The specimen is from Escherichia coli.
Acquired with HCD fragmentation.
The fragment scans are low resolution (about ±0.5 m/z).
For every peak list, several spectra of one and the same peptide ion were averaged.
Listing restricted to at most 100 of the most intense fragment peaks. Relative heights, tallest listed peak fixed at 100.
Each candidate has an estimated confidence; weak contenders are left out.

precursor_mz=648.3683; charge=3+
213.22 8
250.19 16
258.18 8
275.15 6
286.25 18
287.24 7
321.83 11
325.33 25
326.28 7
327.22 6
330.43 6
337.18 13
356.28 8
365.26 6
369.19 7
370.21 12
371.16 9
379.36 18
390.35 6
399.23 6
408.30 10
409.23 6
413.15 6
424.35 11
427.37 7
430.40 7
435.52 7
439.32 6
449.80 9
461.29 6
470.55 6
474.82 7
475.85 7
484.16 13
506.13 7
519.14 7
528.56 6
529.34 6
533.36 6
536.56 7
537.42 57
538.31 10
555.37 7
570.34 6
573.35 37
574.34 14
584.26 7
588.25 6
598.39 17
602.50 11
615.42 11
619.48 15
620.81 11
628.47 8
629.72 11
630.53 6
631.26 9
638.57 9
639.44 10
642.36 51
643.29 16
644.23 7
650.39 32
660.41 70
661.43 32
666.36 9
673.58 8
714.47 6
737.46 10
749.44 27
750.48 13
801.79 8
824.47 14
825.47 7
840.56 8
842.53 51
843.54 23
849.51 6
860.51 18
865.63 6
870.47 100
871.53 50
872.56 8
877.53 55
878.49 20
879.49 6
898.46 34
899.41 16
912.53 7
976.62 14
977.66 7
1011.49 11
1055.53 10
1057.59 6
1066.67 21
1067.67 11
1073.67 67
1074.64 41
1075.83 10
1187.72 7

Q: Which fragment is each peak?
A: [(650.39, "y6"), (749.44, "y7"), (877.53, "y8"), (439.32, "y8++"), (976.62, "y9"), (1073.67, "y10"), (537.42, "y10++"), (258.18, "b2"), (573.35, "b5"), (660.41, "b6"), (379.36, "b7++"), (870.47, "b8"), (484.16, "b9++"), (1066.67, "b10"), (860.51, "y8-NH3"), (555.37, "b5-H2O"), (638.57, "b12-H2O++"), (574.34, "b5 13C"), (661.43, "b6 13C"), (750.48, "y7 13C"), (871.53, "b8 13C"), (878.49, "y8 13C"), (977.66, "y9 13C"), (1067.67, "b10 13C"), (1074.64, "y10 13C")]

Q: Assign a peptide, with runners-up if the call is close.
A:
#1 RTSLDSPLPVQVL[Label:13C(6)]EASPK: almost certain